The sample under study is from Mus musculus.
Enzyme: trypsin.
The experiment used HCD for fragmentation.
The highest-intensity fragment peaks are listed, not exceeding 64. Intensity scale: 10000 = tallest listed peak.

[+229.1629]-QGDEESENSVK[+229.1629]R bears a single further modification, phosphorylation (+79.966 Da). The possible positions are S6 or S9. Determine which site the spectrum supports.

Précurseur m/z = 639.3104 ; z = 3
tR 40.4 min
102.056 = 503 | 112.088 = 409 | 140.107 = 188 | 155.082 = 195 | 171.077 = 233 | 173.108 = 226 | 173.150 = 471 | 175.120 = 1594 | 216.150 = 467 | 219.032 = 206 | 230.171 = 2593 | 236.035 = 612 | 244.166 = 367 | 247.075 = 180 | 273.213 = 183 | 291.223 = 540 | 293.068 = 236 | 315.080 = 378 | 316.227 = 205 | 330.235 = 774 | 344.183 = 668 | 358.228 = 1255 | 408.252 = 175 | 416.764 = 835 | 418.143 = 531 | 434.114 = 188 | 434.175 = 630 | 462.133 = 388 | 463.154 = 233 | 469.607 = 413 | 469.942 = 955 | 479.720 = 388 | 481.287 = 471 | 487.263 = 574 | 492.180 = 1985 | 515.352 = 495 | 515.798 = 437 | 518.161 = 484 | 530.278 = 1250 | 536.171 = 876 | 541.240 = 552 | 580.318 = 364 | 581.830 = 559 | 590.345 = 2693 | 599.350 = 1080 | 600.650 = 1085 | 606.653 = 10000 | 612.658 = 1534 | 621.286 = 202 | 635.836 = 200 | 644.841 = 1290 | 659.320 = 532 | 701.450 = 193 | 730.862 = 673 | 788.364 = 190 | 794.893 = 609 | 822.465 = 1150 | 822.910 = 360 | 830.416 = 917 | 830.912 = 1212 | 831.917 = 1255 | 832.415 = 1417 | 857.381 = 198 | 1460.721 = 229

S6 is the site: [+229.1629]-QGDEES[+79.9663]ENSVK[+229.1629]R. Fits S6, not S9: y5^2 at 416.764 and y6^2 at 481.287.

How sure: near certain
Peak annotations: immonium E at 102.056, immonium R-17 at 112.088, y1 at 175.120, tag ion at 230.171, y3^2 at 316.227, a1 at 330.235, b1 at 358.228, y5-17^2 at 408.252, y5^2 at 416.764, y6^2 at 481.287, y2-17 at 515.352, y7-98^2 at 515.798, b3 at 530.278, y8-98^2 at 580.318, prec-98^3 at 606.653, y9-98^2 at 644.841, b4 at 659.320, y4-17 at 701.450, y11-98^2 at 730.862, b5 at 788.364, b6-98 at 857.381, y11-98 at 1460.721